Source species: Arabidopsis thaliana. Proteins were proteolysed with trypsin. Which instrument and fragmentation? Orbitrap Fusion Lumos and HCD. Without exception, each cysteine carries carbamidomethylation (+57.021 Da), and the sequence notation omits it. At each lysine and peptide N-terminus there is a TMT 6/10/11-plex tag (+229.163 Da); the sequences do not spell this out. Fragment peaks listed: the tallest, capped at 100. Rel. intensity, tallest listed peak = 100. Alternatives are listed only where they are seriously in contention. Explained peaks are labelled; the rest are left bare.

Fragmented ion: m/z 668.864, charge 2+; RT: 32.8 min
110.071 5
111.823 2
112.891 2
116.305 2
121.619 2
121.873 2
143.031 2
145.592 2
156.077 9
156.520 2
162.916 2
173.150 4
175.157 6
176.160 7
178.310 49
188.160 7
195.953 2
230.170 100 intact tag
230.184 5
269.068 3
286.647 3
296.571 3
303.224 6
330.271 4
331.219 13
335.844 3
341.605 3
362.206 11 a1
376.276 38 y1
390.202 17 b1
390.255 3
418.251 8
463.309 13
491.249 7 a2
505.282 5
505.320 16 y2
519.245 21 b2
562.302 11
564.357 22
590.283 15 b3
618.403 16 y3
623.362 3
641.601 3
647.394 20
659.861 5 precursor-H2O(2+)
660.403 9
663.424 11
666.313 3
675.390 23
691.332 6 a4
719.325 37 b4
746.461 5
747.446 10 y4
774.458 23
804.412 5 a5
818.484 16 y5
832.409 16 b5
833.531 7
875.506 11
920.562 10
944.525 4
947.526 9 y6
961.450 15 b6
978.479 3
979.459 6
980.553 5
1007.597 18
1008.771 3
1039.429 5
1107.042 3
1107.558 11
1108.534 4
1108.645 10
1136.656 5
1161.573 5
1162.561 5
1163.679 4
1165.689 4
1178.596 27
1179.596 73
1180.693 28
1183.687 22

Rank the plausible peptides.
CEAEIEK
Estimated confidence: near certain
Further peaks fit a co-eluting peptide: TSSGLVTSK (2+, m/z 669.41): 418.251 [b2]; 463.309 [y2]; 505.282 [b3]; 562.302 [b4]; 564.357 [y3]; 663.424 [y4]; 675.390 [b5]; 774.458 [b6]; 833.531 [y6]; 875.506 [b7]; 920.562 [y7]; 1007.597 [y8]